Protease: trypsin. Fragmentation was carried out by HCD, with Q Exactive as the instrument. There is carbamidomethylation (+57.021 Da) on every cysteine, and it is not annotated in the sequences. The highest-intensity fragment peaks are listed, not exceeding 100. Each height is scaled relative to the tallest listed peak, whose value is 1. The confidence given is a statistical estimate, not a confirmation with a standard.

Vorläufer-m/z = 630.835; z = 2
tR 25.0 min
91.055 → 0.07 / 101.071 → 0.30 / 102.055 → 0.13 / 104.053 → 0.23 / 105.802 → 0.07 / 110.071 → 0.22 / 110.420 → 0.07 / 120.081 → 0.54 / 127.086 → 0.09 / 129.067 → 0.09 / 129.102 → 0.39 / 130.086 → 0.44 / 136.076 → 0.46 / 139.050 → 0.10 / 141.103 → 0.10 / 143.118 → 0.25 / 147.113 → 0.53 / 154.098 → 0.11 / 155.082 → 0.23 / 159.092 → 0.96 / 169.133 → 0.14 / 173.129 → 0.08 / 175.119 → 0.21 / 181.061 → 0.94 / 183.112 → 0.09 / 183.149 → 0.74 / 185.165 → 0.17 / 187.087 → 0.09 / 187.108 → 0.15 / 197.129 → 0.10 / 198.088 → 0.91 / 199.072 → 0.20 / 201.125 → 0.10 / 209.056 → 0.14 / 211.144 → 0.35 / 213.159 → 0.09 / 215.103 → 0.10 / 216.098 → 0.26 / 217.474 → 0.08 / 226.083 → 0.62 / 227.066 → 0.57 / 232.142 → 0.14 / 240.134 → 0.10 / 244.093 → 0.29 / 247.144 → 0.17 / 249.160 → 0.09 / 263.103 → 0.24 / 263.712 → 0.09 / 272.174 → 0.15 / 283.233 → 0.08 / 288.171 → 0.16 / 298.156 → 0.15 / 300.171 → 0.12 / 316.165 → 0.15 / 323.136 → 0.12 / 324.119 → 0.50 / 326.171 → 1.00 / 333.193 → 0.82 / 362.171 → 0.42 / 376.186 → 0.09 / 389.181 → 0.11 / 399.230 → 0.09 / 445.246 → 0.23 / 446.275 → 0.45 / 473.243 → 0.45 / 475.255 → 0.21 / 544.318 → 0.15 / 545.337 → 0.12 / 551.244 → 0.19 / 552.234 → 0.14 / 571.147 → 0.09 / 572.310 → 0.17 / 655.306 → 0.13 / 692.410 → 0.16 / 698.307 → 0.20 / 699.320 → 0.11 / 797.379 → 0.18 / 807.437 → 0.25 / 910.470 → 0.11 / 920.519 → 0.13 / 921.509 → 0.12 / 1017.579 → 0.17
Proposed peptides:
* QDPLDFVLWK [99%]
PTMs: none; Chemical formula: C61H89N13O16; Matched intensity: 62%; Bond coverage: 8 of 9; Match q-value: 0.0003; Measured neutral mass: 1259.655 Da; Stretches of unproven order: Q1-D2
Peak identities:
- 101.071: a(1)
- 120.081: imm F
- 129.102: y(1)-H2O
- 130.086: y(1)-NH3
- 147.113: y(1)
- 159.092: imm W
- 183.149: internal-PL-CO
- 185.165: internal-VL-CO
- 211.144: internal-PL
- 213.159: internal-VL
- 216.098: a(2)
- 226.083: b(2)-H2O
- 227.066: b(2)-NH3
- 244.093: b(2)
- 247.144: internal-FV
- 263.103: internal-DF
- 272.174: internal-LW-CO
- 300.171: internal-LW
- 316.165: y(2)-NH3
- 323.136: b(3)-H2O
- 324.119: b(3)-NH3
- 326.171: internal-DPL
- 333.193: y(2)
- 362.171: internal-DFV
- 376.186: internal-LDF
- 446.275: y(3)
- 475.255: internal-LDFV
- 545.337: y(4)
- 551.244: b(5)-H2O
- 552.234: b(5)-NH3
- 572.310: internal-PLDFV
- 692.410: y(5)
- 698.307: b(6)-H2O
- 797.379: b(7)-H2O
- 807.437: y(6)
- 910.470: b(8)-H2O
- 920.519: y(7)
- 1017.579: y(8)